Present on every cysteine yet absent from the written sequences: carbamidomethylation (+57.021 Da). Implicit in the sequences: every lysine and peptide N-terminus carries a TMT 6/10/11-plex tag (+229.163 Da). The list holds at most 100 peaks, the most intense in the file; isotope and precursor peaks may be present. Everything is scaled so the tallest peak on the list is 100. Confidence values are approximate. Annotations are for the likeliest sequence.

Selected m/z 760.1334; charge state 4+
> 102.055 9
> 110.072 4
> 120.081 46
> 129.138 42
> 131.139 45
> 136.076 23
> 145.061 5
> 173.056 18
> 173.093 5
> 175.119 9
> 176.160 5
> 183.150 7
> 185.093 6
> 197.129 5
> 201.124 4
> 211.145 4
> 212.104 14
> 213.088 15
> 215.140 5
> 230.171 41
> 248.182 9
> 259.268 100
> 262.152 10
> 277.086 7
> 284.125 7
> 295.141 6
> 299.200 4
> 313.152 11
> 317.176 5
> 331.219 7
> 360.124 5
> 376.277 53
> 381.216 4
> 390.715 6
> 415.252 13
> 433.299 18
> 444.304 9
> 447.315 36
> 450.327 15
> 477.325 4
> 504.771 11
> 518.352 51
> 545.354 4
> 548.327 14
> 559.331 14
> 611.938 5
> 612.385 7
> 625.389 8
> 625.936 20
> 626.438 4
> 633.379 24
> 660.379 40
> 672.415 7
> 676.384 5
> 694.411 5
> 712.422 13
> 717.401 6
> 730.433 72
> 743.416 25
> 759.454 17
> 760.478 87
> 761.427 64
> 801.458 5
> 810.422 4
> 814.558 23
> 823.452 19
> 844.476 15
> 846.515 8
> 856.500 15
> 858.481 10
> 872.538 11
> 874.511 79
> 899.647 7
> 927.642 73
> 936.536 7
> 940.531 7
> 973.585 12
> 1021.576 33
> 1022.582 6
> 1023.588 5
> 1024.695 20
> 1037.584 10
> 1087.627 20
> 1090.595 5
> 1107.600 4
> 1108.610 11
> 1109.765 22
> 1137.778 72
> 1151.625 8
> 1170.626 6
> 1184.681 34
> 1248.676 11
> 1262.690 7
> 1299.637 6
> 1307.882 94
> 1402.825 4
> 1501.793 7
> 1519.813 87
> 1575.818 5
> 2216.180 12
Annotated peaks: 376.277: y1; 447.315: y2; 518.352: y3; 633.379: y4; 730.433: y5; 844.476: y6; 331.219: b1; 444.304: b2; 545.354: b3; 660.379: b4; 874.511: b6; 1021.576: b7; 1108.610: b8; 712.422: y5-18; 743.416: b5-18; 856.500: b6-18; 1090.595: b8-18; 1262.690: b10-18; 846.515: a6; 284.125: int. PDA; 102.055: Imm-E; 120.081: Imm-F; 230.171: intact tag; 129.138: reporter; 131.139: reporter; 1022.582: b7 isotope; 1023.588: b7 2nd isotope
Assignment: TITDTLFSTAM(ox)ETFM(ox)LENPDAAK
Estimated confidence: confident
Modifications: oxidation on M11 and oxidation on M15; Error: -1.1 ppm; Bonds covered: 13 of 22; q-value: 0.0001; Protein match: DNA gyrase subunit B (gyrB, P05652); Location: 351-373; Order not shown by the fragments: T5-L6, T9-E17

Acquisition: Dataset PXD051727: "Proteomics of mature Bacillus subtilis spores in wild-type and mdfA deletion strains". Species: Bacillus subtilis PY79. The sample: strain: PY79; material: mature spores; extract: high pH reversed-phase peptide fraction; fraction: 4. Protease: trypsin. The mass spectrometer used for acquisition was Orbitrap Fusion.